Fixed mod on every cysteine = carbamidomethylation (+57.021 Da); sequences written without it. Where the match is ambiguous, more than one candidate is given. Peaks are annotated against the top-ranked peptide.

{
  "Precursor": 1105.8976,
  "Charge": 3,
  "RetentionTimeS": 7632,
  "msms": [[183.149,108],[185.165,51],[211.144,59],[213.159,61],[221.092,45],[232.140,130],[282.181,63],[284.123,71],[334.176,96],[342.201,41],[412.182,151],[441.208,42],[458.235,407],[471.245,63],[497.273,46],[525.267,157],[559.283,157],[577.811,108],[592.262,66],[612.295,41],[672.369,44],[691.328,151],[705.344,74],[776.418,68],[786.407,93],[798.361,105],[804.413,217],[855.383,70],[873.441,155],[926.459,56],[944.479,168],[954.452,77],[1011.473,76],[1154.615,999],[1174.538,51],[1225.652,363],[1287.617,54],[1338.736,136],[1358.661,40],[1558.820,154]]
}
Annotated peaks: 183.15 (int IP-CO), 185.17 (a2), 211.14 (int IP), 213.16 (b2), 221.09 (int YG), 232.14 (y2), 282.18 (int IPA), 284.12 (int PAD), 334.18 (int YGI), 342.20 (b3), 412.18 (int PADQ), 441.21 (y4-NH3), 458.24 (y4), 471.25 (b4), 525.27 (int PADQI), 559.28 (y5), 577.81 (y11++), 612.30 (int PADQIS), 672.37 (y6), 691.33 (b6), 776.42 (a7), 786.41 (y7), 804.41 (b7), 873.44 (y8), 926.46 (y9-H2O), 944.48 (y9), 1154.62 (y11), 1225.65 (y12), 1338.74 (y13), 1558.82 (y15)
Rank 1: LVEEYGIPADQISADGVGYLAPIASNLTPEGR - 0.99
PTMs: none; Formula: C147H231N37O50; Intensity explained: 87%; Bonds covered: 16 of 31; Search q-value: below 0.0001; Species: Ruegeria pomeroyi; Observed mass: 3314.671 Da

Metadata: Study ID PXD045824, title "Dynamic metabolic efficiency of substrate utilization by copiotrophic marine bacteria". Organisms in this study: Alteromonas macleodii and Ruegeria pomeroyi DSS-3. Conditions of this sample: strain: DSS-3; material: cells; medium: glucose + acetate. The proteins were cleaved with trypsin. The mass spectrometer was Orbitrap Fusion.